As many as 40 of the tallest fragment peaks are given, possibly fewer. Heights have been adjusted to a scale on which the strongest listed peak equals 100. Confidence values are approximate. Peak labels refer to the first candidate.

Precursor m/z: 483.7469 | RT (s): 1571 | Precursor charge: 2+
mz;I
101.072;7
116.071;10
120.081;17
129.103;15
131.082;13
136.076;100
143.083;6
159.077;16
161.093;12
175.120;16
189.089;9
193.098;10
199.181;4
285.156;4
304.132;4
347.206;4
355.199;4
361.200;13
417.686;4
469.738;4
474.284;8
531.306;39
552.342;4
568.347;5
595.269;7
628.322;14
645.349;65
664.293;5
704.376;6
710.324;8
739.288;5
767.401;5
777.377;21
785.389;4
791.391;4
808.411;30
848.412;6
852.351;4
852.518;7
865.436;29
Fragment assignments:
ion	m/z
y1 +R	175.120
y2 +W	361.200
y3 +L	474.284
y4 +G	531.306
y5 +N	645.349
y6 +Y	808.411
y7 +G	865.436
b2 +TG	159.077
y5-NH3	628.322
y6-NH3	791.391
y7-NH3	848.412
b3-H2O	304.132
a2	131.082
NGL internal	285.156
Y immonium	136.076
Top hit: TGYNGLWR
Match probability: 0.99
Mods: none; Chemical formula: C44H63N13O12; Monoisotopic mass: 965.4719 Da; Share of listed intensity explained: 66%; Bonds covered: 7 of 7; Precursor neutral mass: 965.479 Da

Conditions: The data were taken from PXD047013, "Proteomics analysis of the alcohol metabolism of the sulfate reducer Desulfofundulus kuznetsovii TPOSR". The sample material stems from Desulfofundulus sp. TPOSR. Conditions of this sample: strain: TPOSR (DSM 110707); genome: GCF_011393055.1; material: cells; treatment: lactate (20 mM) as electron donor; time: mid-exponential phase. Digestion: trypsin. The mass spectrometer used was Orbitrap Exploris 480, with HCD as the fragmentation method.